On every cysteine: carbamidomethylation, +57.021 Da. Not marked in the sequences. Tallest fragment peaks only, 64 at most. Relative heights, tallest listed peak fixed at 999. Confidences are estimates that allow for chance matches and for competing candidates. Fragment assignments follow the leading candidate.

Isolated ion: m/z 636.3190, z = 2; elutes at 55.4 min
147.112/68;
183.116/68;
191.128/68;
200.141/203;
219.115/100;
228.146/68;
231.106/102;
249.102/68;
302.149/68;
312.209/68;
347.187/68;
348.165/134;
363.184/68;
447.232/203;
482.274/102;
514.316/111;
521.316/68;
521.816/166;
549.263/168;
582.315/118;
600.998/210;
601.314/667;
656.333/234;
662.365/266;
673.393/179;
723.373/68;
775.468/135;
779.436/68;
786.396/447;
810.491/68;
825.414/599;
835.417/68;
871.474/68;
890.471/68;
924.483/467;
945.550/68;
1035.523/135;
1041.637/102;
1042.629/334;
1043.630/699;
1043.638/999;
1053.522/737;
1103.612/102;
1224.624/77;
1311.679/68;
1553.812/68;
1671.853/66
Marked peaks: 1053.522: y8, 825.414: y6, 924.483: y7, 447.232: b4, 549.263: y4, 1035.523: y8-H2O, 219.115: b2, 147.112: y1, 363.184: y3, 723.373: b6
Rank 1: AFEVYIWSEK (almost certain)
Formula: C62H86N12O17 | Theoretical neutral mass: 1270.6234 Da | Share of listed intensity explained: 29% | Bonds covered: 6 of 9 | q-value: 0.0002 | From protein: Intercellular adhesion molecule 2 (Icam2, P35330) | Residues: 24-33 | Observed mass: 1270.623 Da | Residues the ladder does not order: A1-F2, Y5-I6, S8-E9

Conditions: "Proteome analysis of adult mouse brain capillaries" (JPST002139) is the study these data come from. Origin (species): Mus musculus. Recorded for this sample: time: adult. The peptides come from proteins digested with trypsin. MS instrument: TripleTOF 5600.